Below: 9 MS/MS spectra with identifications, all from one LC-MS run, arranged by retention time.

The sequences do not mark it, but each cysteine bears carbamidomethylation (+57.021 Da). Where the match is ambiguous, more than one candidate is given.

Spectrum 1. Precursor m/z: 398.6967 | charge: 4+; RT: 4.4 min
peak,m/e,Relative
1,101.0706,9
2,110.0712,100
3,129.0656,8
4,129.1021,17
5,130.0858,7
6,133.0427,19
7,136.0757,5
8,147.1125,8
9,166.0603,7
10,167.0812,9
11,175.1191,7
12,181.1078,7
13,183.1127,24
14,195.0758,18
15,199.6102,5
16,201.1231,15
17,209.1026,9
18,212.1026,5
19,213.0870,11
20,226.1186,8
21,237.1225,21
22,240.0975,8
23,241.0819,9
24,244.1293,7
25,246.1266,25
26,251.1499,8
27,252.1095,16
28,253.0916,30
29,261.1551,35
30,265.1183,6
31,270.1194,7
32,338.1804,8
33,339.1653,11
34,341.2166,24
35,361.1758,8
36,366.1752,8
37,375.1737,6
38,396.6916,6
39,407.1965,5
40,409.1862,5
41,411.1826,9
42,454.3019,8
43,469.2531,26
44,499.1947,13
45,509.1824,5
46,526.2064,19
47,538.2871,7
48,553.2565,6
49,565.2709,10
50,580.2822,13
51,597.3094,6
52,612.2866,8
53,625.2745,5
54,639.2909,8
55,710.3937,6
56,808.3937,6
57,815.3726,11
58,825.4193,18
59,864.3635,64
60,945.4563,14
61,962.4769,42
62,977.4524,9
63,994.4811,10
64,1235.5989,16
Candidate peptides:
1. QEVCIHDLQAHNK (almost certain)
Assignments: 101.0706 = a1, 110.0712 = immonium H, 129.1021 = y1-H2O, 130.0858 = y1-NH3, 133.0427 = immonium C(cam), 147.1125 = y1, 181.1078 = internal AH-CO, 199.6102 = y3^2, 209.1026 = internal AH, 240.0975 = b2-H2O, 241.0819 = b2-NH3, 244.1293 = y2-NH3, 251.1499 = internal IH, 252.1095 = internal HN, 253.0916 = internal HD, 261.1551 = y2, 339.1653 = b3-H2O, 366.1752 = internal IHD, 375.1737 = b6-H2O^2, 411.1826 = internal CIH, 469.2531 = y4, 499.1947 = b4-H2O, 526.2064 = internal CIHD, 538.2871 = y9^2, 553.2565 = b9-H2O^2, 580.2822 = y5-NH3, 597.3094 = y5, 710.3937 = y6, 808.3937 = y7-NH3, 825.4193 = y7, 864.3635 = b7-H2O, 945.4563 = y8-NH3, 962.4769 = y8, 977.4524 = b8-H2O, 1235.5989 = y10

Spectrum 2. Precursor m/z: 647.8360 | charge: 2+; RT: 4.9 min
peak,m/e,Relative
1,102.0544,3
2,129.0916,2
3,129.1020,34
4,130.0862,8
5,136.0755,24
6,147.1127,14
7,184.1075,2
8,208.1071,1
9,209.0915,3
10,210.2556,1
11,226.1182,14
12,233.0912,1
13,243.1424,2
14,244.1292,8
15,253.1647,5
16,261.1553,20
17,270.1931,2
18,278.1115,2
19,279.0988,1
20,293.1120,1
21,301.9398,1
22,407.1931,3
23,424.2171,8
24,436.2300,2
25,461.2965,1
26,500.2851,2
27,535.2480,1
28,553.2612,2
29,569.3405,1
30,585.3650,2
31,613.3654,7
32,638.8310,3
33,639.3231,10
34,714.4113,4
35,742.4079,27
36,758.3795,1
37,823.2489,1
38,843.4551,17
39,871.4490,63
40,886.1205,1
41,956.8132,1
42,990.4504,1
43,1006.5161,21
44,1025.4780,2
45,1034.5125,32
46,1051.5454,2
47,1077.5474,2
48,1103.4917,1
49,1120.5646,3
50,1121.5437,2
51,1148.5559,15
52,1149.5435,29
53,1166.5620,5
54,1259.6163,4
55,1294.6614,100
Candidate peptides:
1. LRETLEEYNK (almost certain)
Assignments: 102.0544 = immonium E, 129.1020 = y1-H2O, 130.0862 = y1-NH3, 136.0755 = immonium Y, 147.1127 = y1, 243.1424 = y2-H2O, 244.1292 = y2-NH3, 253.1647 = b2-NH3, 261.1553 = y2, 270.1931 = b2, 278.1115 = internal YN, 293.1120 = internal EY, 407.1931 = y3-NH3, 424.2171 = y3, 436.2300 = b7^2, 500.2851 = b4, 535.2480 = y4-H2O, 553.2612 = y4, 613.3654 = b5, 638.8310 = p-H2O^2, 639.3231 = p-NH3^2, 714.4113 = a6, 742.4079 = b6, 843.4551 = a7, 871.4490 = b7, 1006.5161 = a8, 1025.4780 = y8, 1034.5125 = b8, 1120.5646 = a9, 1148.5559 = b9, 1294.6614 = p

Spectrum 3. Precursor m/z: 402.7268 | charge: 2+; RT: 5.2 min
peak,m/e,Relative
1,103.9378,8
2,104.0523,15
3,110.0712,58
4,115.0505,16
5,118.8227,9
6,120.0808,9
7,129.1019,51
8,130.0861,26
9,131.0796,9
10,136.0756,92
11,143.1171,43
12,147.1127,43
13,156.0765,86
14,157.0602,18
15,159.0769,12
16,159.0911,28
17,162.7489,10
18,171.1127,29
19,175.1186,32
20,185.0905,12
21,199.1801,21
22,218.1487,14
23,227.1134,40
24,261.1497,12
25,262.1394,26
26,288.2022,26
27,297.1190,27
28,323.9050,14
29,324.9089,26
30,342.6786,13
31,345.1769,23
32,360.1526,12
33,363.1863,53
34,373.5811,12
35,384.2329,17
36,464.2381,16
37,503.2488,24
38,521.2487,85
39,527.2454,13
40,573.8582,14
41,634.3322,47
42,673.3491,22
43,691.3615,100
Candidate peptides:
1. LGIGTTDK (almost certain)
Assignments: 129.1019 = y1-H2O, 130.0861 = y1-NH3, 131.0796 = internal GT-CO, 143.1171 = a2, 147.1127 = y1, 159.0769 = internal GT, 171.1127 = b2, 262.1394 = y2, 345.1769 = y3-H2O, 363.1863 = y3, 464.2381 = y4, 503.2488 = y5-H2O, 673.3491 = y7-H2O, 691.3615 = y7

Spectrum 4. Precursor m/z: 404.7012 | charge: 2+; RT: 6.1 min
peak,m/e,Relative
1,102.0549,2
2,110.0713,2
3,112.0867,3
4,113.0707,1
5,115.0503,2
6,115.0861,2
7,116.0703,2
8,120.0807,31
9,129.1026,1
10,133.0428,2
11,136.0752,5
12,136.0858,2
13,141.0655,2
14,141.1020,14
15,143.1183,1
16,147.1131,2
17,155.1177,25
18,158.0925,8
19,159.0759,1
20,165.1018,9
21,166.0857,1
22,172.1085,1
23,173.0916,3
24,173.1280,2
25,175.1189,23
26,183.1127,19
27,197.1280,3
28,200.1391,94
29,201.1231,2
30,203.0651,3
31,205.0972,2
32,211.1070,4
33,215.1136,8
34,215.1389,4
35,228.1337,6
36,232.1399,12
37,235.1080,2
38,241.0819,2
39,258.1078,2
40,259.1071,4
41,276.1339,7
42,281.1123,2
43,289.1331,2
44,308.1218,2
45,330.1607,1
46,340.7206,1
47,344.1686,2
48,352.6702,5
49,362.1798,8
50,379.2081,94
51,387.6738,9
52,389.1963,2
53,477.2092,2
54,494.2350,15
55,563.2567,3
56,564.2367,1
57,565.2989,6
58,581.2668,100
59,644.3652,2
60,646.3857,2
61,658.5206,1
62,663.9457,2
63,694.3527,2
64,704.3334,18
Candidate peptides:
1. NISDFGR (almost certain)
Assignments: 112.0867 = immonium R-NH3, 120.0807 = immonium F, 158.0925 = y1-NH3, 173.1280 = internal IS-CO, 175.1189 = y1, 183.1127 = internal IS-H2O, 200.1391 = a2, 201.1231 = internal IS, 203.0651 = internal SD, 205.0972 = internal FG, 211.1070 = b2-NH3, 215.1136 = y2-NH3, 228.1337 = b2, 232.1399 = y2, 362.1798 = y3-NH3, 379.2081 = y3, 477.2092 = y4-NH3, 494.2350 = y4, 563.2567 = y5-H2O, 564.2367 = y5-NH3, 581.2668 = y5, 694.3527 = y6

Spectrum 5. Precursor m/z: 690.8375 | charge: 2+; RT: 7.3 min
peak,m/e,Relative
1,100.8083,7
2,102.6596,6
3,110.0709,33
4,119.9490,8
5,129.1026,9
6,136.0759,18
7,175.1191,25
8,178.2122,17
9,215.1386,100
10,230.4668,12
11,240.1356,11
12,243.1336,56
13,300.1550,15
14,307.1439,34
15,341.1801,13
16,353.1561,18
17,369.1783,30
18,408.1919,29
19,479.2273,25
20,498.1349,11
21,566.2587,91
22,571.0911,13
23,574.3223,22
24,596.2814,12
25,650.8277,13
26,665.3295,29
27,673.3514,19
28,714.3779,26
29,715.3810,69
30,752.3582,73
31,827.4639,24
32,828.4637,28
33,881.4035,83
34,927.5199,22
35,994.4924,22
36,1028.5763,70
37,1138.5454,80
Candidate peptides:
1. LEGSLESVSATCK (almost certain)
Assignments: 129.1026 = y1-H2O, 215.1386 = a2, 243.1336 = b2, 300.1550 = b3, 307.1439 = y2, 369.1783 = b4-H2O, 408.1919 = y3, 479.2273 = y4, 566.2587 = y5, 665.3295 = y6, 752.3582 = y7, 881.4035 = y8, 994.4924 = y9, 1138.5454 = y11

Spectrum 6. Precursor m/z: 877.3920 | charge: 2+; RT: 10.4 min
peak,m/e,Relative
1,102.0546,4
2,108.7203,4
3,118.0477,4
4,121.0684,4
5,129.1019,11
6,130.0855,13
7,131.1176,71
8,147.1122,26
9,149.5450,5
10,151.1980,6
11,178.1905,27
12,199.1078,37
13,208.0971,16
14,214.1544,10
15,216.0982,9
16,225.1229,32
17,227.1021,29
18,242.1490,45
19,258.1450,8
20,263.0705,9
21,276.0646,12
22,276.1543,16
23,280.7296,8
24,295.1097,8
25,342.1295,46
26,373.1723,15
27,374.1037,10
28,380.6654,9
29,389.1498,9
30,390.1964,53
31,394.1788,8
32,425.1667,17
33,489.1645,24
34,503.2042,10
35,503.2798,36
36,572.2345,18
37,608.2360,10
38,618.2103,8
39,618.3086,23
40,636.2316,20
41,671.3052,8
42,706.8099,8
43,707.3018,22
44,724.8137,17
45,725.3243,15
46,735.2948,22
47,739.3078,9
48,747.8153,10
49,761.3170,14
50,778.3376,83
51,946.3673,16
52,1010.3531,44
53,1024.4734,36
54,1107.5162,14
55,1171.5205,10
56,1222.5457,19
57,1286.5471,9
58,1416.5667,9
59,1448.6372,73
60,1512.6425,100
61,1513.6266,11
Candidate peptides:
1. IQPEDM(+15.99)FVCDINEK (almost certain)
Assignments: 102.0546 = immonium E, 129.1019 = y1-H2O, 130.0855 = y1-NH3, 147.1122 = y1, 199.1078 = internal PE-CO, 214.1544 = a2, 225.1229 = b2-NH3, 227.1021 = internal PE, 242.1490 = b2, 258.1450 = y2-H2O, 263.0705 = internal DM(+15.99), 276.0646 = internal CD, 276.1543 = y2, 295.1097 = internal M(+15.99)F, 342.1295 = internal PED, 373.1723 = y3-NH3, 389.1498 = internal CDI, 390.1964 = y3, 394.1788 = internal M(+15.99)FV, 489.1645 = internal PEDM(+15.99), 503.2798 = y4, 618.3086 = y5, 636.2316 = internal PEDM(+15.99)F, 735.2948 = internal PEDM(+15.99)FV, 747.8153 = y12-H2O^2, 761.3170 = y6-NH3, 778.3376 = y6, 1024.4734 = y8, 1107.5162 = y9-CH4SO, 1171.5205 = y9, 1286.5471 = y10, 1448.6372 = y12-CH4SO, 1512.6425 = y12

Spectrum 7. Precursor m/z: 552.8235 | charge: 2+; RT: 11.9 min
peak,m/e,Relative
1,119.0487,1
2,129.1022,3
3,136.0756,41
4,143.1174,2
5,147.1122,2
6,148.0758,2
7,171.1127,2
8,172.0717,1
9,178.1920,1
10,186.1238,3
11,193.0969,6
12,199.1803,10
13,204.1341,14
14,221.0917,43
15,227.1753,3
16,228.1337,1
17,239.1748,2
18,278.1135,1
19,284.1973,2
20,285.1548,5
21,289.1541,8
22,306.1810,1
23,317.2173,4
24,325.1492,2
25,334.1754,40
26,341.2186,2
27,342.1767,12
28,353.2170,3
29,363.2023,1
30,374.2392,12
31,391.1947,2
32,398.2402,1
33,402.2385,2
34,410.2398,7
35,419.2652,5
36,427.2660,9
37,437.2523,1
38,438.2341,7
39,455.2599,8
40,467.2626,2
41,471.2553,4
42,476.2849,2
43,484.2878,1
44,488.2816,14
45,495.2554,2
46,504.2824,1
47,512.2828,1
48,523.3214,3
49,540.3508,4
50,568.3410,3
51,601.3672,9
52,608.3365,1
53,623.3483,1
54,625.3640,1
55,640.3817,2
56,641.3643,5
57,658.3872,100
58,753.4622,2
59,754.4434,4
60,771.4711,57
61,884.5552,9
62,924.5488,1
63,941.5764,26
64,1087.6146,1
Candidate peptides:
1. YGLIGLNGIGK (almost certain)
Assignments: 129.1022 = y1-H2O, 136.0756 = immonium Y, 143.1174 = internal GL-CO, 147.1122 = y1, 171.1127 = internal GL, 172.0717 = internal NG, 186.1238 = y2-H2O, 193.0969 = a2, 199.1803 = internal LI-CO, 204.1341 = y2, 221.0917 = b2, 227.1753 = internal LI, 228.1337 = internal LN, 284.1973 = internal GLI, 285.1548 = internal GLN, 306.1810 = a3, 317.2173 = y3, 334.1754 = b3, 341.2186 = internal GLIG, 342.1767 = internal GLNG, 374.2392 = y4, 398.2402 = internal IGLN, 471.2553 = y5-NH3, 476.2849 = a5, 488.2816 = y5, 504.2824 = b5, 601.3672 = y6, 641.3643 = y7-NH3, 658.3872 = y7, 754.4434 = y8-NH3, 771.4711 = y8, 884.5552 = y9, 924.5488 = y10-NH3, 941.5764 = y10

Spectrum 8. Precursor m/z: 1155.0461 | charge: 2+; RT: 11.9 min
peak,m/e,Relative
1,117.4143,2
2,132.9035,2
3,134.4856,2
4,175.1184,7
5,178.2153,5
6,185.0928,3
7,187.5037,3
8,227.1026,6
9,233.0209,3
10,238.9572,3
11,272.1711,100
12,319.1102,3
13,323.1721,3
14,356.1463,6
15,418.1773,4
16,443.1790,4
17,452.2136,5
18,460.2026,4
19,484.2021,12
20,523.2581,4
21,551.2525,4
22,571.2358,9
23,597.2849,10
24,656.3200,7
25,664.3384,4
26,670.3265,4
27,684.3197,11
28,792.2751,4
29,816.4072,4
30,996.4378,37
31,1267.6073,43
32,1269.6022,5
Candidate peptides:
1. SPEEQLVCVPPQEAFPNDPR (highly likely)
Assignments: 175.1184 = y1, 185.0928 = b2, 227.1026 = internal PE, 272.1711 = y2, 323.1721 = internal PPQ, 356.1463 = internal PEE, 443.1790 = b4, 452.2136 = internal PPQE, 484.2021 = internal PEEQ, 571.2358 = b5, 597.2849 = internal PEEQL, 684.3197 = b6, 816.4072 = y7, 1267.6073 = y11

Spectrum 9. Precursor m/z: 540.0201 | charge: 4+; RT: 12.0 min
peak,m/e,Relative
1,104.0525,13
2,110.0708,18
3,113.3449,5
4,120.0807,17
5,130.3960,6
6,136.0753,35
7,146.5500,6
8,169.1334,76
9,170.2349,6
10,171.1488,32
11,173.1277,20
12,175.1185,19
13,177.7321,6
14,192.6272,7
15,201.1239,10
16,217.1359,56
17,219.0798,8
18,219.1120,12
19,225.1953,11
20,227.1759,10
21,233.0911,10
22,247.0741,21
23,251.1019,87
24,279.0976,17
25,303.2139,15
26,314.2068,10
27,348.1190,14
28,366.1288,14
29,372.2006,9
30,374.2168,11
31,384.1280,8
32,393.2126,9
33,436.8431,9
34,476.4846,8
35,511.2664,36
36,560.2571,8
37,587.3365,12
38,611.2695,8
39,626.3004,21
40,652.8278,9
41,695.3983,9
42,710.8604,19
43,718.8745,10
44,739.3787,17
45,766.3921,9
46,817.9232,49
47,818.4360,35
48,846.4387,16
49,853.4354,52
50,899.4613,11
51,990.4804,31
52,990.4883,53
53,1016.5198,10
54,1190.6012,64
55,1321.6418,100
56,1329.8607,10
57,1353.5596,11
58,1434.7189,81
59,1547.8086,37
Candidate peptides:
1. IMDYSLLMSIHNIDHAQR (almost certain)
Assignments: 104.0525 = immonium M, 110.0708 = immonium H, 136.0753 = immonium Y, 173.1277 = internal SL-CO, 175.1185 = y1, 201.1239 = internal SL, 217.1359 = a2, 219.0798 = internal MS, 227.1759 = internal LL, 233.0911 = internal YS-H2O, 247.0741 = internal MD, 251.1019 = internal YS, 279.0976 = internal DY, 314.2068 = internal SLL, 348.1190 = internal DYS-H2O, 366.1288 = internal DYS, 374.2168 = y3, 511.2664 = y4, 626.3004 = y5, 652.8278 = b11^2, 739.3787 = y6, 766.3921 = b13^2, 817.9232 = y14^2, 853.4354 = y7, 899.4613 = y15^2, 990.4883 = y8, 1190.6012 = y10, 1321.6418 = y11, 1434.7189 = y12, 1547.8086 = y13

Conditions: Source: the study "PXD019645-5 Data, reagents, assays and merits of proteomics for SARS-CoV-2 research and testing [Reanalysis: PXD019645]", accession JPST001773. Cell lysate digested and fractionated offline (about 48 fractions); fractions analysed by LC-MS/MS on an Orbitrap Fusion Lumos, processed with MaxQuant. Protein digestion was performed with trypsin. Spectrometer: Orbitrap Fusion Lumos.